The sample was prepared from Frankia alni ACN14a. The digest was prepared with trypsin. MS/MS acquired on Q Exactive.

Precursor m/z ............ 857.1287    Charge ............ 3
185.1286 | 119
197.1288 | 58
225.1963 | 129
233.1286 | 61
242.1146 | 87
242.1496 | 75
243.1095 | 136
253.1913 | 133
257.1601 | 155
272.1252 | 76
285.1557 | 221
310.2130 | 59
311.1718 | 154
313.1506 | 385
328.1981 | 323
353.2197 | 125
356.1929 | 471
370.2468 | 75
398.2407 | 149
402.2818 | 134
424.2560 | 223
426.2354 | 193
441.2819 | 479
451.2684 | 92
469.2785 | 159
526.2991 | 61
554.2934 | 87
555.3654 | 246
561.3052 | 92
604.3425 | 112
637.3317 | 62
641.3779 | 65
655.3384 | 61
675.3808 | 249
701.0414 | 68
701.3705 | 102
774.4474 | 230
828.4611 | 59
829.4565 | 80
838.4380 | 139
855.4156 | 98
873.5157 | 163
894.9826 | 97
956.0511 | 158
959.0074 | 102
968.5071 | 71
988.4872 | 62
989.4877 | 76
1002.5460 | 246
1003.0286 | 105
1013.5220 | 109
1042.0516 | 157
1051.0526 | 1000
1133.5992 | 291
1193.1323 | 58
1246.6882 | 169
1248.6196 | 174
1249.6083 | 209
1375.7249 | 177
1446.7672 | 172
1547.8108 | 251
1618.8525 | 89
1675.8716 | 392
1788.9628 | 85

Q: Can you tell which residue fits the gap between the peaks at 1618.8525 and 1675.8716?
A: The gap comes to 57.0191. The residue that fits is glycine (G), residue mass 57.0215.

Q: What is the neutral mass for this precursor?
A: Taking the proton mass 1.00728 off the m/z and then multiplying by 3 gives 2568.364 Da.

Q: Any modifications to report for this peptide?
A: No, none to report.

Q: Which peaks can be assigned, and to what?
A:
402.2818: y3+ +RVK
604.3425: y5+ +SD
675.3808: y6+ +A
774.4474: y7+ +V
873.5157: y8+ +V
1002.5460: y9+ +E
1133.5992: y10+ +M
1246.6882: y11+ +I
1375.7249: y12+ +E
1446.7672: y13+ +A
1547.8108: y14+ +T
1618.8525: y15+ +A
1675.8716: y16+ +G
838.4380: y16++
1788.9628: y17+ +I
894.9826: y17++
959.0074: y19++ +GA
1051.0526: y21++ +PS
1193.1323: y25++
185.1286: b2+ +AL
242.1496: b3+ +G
356.1929: b5+ +GG
469.2785: b6+ +L
1042.0516: y21-H2O++
451.2684: b6-H2O+
328.1981: a5+
441.2819: a6+
242.1146: int(PSG)
285.1557: int(LGGG)
313.1506: int(PSGA)
426.2354: int(PSGAI)

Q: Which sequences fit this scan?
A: ALGGGLPSGAIGATAEIMEVVASDRVK
Probability: 0.99

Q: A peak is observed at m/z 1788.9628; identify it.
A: m/z 1788.9628 = y17+; the last 17 residues (IGATAEIMEVVASDRVK), charge 1+.